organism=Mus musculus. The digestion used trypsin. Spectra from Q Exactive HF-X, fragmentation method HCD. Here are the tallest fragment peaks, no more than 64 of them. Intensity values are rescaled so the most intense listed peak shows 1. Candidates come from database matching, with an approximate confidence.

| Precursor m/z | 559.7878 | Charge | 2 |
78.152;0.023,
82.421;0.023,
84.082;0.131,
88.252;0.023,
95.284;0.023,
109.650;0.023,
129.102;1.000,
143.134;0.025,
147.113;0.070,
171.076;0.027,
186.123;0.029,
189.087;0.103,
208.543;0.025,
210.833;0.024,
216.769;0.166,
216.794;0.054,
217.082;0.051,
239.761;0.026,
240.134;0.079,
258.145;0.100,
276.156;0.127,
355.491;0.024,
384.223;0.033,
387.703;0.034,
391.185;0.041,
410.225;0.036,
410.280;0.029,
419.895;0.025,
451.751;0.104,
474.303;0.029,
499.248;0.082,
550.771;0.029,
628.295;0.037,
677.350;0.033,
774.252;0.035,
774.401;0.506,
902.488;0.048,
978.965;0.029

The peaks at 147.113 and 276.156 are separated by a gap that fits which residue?
The gap is 129.043, which matches glutamate (E), residue mass 129.043.

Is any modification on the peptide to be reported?
Negative.

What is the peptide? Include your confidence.
SEKPASKDEK [very strong, 99%]

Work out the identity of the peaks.
imm K-NH3 84.082, y1-H2O 129.102, y1 147.113, a2 189.087, b2 217.082, y2-H2O 258.145, y2 276.156, int KPAS 384.223, y7²⁺ 387.703, y3 391.185, y8²⁺ 451.751, int PASKD 499.248, int PASKDE 628.295, y6 677.350, y7 774.401, y8 902.488

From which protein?
E3 ubiquitin-protein ligase RBBP6 (Rbbp6, P97868), residues 1121 to 1130.